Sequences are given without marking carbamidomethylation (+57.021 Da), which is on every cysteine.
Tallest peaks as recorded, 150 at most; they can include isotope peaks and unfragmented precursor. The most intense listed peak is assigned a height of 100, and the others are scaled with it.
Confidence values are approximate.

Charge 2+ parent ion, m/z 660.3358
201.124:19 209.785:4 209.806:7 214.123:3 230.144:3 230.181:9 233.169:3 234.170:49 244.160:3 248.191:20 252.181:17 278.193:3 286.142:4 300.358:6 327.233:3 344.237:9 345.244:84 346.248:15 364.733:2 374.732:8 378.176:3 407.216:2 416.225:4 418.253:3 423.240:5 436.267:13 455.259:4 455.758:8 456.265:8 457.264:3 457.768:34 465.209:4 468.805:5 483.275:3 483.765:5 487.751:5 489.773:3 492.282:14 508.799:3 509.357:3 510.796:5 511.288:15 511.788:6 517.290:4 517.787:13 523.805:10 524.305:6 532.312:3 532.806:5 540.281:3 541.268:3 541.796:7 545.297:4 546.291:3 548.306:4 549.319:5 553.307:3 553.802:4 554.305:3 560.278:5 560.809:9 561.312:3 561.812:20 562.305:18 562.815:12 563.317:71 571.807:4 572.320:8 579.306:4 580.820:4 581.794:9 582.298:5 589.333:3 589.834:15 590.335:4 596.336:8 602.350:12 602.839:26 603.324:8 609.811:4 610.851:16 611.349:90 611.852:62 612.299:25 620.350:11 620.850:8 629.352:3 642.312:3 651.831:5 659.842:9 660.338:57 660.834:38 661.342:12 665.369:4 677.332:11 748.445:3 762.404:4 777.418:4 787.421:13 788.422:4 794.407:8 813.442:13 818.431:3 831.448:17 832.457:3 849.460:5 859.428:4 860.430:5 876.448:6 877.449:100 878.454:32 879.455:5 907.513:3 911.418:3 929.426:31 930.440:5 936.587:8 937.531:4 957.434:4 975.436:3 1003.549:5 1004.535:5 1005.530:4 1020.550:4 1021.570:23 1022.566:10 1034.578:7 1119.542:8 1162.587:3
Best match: TVNSTR(+6)ET(ph)PPK(+4) (99%)
Modified residues: a heavy SILAC label on R6, phosphorylation on T8 and a SILAC label on K11
Chemical formula: C45[13C]6H85[2H]4N16O22P
Error: +3.3 ppm
Intensity explained: 43%
Organism: Homo sapiens
Order not fixed by the main ion series: N3-R6, P10-K11
Labelled peaks: 248.19: y2, 345.24: y3, 1119.54: y9, 560.28: y9(2+), 609.81: y10(2+), 201.12: b2, 665.37: b6, 794.41: b7, 230.18: y2-18, 327.23: y3-18, 1021.57: y9-98, 511.29: y9-98(2+), 877.45: b8-98, 487.75: b9-98(2+), 611.35: parent-98(2+), 660.34: parent(2+), 346.25: y3 iso1, 511.79: y9-98(2+) iso1, 611.85: parent-98(2+) iso1, 660.83: parent(2+) iso1, 661.34: parent(2+) iso2, 878.45: b8-98 iso1, 879.46: b8-98 iso2, 1022.57: y9-98 iso1

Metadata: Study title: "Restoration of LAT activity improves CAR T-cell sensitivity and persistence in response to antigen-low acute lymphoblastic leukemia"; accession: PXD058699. This one is from Homo sapiens. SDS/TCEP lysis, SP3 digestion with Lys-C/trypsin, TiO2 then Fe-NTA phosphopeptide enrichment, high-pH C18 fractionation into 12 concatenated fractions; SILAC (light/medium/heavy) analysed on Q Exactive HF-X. Experimental condition: strain: Jurkat (CD22BBz CAR clone) co-incubated with NALM6; material: cells; time: 15 min co-incubation; extract: phosphopeptides (TiO2 and Fe-NTA enrichment); fraction: high pH fraction 11. The proteins underwent trypsin digestion. Instrument: Q Exactive HF-X, HCD.